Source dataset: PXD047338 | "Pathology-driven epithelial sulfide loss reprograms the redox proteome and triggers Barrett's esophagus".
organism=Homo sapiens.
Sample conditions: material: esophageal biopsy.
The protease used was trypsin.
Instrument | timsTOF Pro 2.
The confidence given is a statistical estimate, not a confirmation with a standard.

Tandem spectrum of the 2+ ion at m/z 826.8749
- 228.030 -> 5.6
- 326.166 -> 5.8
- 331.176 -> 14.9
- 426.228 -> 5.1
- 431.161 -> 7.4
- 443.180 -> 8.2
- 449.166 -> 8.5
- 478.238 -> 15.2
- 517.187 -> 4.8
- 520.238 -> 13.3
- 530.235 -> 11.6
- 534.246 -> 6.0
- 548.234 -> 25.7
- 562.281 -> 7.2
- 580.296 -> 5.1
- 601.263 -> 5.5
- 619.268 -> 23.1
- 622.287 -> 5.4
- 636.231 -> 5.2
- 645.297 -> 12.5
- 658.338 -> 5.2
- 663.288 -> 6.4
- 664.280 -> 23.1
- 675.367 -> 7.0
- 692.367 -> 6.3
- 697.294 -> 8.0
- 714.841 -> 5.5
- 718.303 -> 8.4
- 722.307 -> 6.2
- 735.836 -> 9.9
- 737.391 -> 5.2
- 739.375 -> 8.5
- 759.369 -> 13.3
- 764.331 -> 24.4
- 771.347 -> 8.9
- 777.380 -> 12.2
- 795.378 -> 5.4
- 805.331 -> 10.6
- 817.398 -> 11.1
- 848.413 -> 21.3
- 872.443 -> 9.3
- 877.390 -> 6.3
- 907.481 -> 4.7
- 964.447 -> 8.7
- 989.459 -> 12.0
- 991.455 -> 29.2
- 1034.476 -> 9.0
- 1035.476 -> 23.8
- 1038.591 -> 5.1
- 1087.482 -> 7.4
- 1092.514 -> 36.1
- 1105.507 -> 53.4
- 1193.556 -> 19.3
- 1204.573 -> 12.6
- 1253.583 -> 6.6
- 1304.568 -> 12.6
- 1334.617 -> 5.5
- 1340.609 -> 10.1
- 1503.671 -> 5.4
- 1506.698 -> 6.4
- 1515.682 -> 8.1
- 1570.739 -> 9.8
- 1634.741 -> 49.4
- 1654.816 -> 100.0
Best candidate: M[Oxidation]ATEVAADALGEEW[Oxidation]K - 75%; else anything else - 25%
Peaks accounted for: y10 at 1105.507 | b5 at 548.234 | b6 at 619.268 | y5 at 664.280 | y7 at 848.413 | y3 at 478.238 | y2-H2O at 331.176 | a5 at 520.238 | y6-H2O at 759.369 | b13 at 1304.568 | y11 at 1204.573 | y6 at 777.380 | b10 at 989.459 | b5-H2O at 530.235 | b8 at 805.331 | y9 at 1034.476 | b4 at 449.166 | b4-H2O at 431.161 | y10-H2O at 1087.482 | b6-H2O at 601.263